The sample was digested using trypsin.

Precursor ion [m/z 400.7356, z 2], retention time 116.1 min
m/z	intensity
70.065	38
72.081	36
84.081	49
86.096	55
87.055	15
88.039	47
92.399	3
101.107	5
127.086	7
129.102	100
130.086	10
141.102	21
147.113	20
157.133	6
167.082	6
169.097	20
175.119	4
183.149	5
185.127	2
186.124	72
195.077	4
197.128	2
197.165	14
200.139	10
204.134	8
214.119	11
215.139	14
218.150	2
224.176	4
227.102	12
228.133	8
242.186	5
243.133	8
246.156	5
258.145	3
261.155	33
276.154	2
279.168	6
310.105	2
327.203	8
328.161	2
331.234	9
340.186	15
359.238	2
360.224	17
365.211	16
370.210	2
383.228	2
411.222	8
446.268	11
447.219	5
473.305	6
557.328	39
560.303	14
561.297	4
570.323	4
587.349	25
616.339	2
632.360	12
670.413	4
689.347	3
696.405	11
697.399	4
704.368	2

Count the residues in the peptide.
Length: 8 residues.

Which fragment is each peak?
147.113: y_1; 204.134: y_2; 261.155: y_3; 360.224: y_4; 473.305: y_5; 587.349: y_6; 214.119: b_2; 328.161: b_3; 129.102: y_1-H2O; 130.086: y_1-NH3; 570.323: y_6-NH3; 87.055: a_1; 186.124: a_2; 327.203: internal-VNL; 72.081: V immonium; 84.081: K-NH3 immonium; 86.096: L/I immonium; 101.107: K immonium

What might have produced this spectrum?
NVNLVGGK - 0.99

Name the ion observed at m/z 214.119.
That's b_2 at m/z 214.119, in other words the first 2 residues (NV), charge 1+.

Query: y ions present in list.
y1, y2, y3, y4, y5 and y6.